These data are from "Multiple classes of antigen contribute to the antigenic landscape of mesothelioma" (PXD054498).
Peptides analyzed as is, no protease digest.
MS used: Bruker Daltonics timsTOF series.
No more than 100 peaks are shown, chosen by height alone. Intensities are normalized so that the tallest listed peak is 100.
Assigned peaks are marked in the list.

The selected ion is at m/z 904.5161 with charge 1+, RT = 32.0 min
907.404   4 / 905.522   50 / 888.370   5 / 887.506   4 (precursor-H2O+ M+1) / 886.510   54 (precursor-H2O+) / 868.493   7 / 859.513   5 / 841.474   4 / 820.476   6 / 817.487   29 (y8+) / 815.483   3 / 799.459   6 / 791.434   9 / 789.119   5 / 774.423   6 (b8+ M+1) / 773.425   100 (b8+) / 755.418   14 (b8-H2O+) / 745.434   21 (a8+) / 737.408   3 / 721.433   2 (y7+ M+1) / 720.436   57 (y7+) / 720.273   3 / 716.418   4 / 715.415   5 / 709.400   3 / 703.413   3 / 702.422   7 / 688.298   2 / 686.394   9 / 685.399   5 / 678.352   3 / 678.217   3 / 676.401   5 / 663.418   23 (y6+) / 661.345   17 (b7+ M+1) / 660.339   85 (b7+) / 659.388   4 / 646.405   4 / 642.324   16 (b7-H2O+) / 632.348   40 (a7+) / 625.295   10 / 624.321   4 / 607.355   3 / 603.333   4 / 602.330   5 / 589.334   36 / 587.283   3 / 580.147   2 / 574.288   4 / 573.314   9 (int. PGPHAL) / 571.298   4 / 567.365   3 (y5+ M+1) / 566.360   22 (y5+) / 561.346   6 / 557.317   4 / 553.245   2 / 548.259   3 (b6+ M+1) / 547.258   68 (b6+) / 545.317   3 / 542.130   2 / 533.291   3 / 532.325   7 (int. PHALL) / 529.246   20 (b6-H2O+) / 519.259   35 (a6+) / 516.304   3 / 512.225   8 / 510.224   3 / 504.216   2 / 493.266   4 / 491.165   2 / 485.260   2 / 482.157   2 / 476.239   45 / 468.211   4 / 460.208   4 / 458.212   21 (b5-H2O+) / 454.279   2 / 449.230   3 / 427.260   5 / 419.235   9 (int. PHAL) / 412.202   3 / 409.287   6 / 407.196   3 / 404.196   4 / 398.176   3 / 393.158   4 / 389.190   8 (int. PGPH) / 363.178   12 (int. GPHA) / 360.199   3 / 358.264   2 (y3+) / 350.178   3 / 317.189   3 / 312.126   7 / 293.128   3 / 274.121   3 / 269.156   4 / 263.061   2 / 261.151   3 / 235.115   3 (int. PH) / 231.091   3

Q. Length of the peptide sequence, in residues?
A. Number of residues: 9.

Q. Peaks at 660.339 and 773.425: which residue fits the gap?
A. The difference is 113.086, which corresponds to leucine or isoleucine (L/I), residue mass 113.084.

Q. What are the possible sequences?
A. SPGPHALLL (99%)

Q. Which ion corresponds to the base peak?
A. The annotation at m/z 773.425 is b8+, which stands for the first 8 residues (SPGPHALL), charge 1+.

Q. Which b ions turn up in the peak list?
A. b6, b7 and b8.

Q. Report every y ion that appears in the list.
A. y3, y5, y6, y7 and y8.

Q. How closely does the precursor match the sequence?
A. The theoretical m/z is 904.5251, which gives an error of -9.9 ppm.